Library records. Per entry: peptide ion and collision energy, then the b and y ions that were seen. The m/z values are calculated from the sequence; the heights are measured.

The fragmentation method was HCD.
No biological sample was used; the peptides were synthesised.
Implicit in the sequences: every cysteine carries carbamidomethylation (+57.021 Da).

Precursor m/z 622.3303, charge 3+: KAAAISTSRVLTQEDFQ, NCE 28
147.076	719	y1
200.139	10	b2
271.176	10	b3
294.145	200	y2
342.214	20	b4
409.172	20	y3
443.759	20	b9++
455.298	50	b5
493.293	20	b10++
538.214	10	y4
542.330	20	b6
549.835	170	b11++
600.359	100	b12++
664.388	180	b13++
728.910	130	b14++
786.423	999	b15++
859.957	440	b16++

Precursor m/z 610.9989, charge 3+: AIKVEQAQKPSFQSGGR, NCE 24
185.128	121	b2
313.223	76	b3
376.194	45	y4
412.292	212	b4
418.206	378	y8++
482.254	166	y9++
498.795	61	b9++
504.252	61	y5
541.334	91	b5
546.283	61	y10++
547.322	30	b10++
581.802	121	y11++
590.838	15	b11++
645.831	227	y12++
651.321	61	y6
669.393	106	b6
710.352	635	y13++
728.401	15	b13++
738.353	61	y7
740.430	76	b7
759.887	999	y14++
823.934	726	y15++
835.406	757	y8
868.489	197	b8
963.501	45	y9
996.584	106	b9

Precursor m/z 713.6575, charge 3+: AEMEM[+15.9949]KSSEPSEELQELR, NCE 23
175.119	65	y1
201.087	213	b2
288.203	82	y2
329.698	33	y5++
332.127	33	b3
417.246	98	y3
461.170	33	b4
520.207	82	b9++
545.304	213	y4
550.783	999	y9++
568.734	33	b10++
608.205	33	b5
612.250	49	b11++
615.304	33	y10++
658.388	164	y5
676.771	49	b12++
702.336	33	y12++
736.300	33	b6
741.292	115	b13++
766.384	33	y13++
787.431	180	y6
797.834	65	b14++
839.901	65	y14++
904.423	131	y15++
910.365	49	b8
916.473	115	y7
926.385	33	b16++
969.943	279	y16++
1003.505	98	y8
1039.407	426	b9
1100.558	229	y9